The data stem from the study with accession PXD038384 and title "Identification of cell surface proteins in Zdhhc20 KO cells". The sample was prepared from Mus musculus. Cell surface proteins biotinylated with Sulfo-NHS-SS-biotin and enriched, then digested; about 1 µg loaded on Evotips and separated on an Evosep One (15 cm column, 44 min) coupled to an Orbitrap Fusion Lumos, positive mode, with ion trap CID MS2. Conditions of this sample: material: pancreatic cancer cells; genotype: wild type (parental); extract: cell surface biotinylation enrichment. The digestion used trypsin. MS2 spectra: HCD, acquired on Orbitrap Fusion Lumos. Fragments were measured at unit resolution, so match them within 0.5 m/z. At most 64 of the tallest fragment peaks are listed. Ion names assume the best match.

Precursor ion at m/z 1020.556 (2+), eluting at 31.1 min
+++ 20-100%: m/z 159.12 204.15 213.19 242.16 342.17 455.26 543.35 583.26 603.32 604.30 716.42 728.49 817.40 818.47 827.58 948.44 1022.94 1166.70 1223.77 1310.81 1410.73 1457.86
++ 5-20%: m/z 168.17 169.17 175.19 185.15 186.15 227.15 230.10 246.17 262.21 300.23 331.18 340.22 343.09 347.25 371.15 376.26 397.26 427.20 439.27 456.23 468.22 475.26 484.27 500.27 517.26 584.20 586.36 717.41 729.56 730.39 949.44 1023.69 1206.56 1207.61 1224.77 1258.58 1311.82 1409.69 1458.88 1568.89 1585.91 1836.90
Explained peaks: y2 at 246.17, y3 at 347.25, y5 at 543.35, y7 at 728.49, y8 at 827.58, y11 at 1166.70, y12 at 1223.77, y13 at 1310.81, y14 at 1457.86, y15 at 1585.91, b2 at 213.19, b3 at 342.17, b4 at 455.26, b5 at 583.26, b6 at 730.39, b7 at 817.40, y12-H2O^2+ at 603.32, y15-NH3 at 1568.89, a2 at 185.15, a4 at 427.20, b4 isotope at 456.23, b5 isotope at 584.20, y12 isotope at 1224.77, y13 isotope at 1311.82, y14 isotope at 1458.88
Top candidate: DPEIQFSGPLEVGKPVTVK, probability 0.99
Modified residues: none; Cleavages seen: 12 of 18; Measured neutral mass: 2039.097 Da; Order taken from the database: D1-P2, P9-E11, G13-K14, P15-V16, V18-K19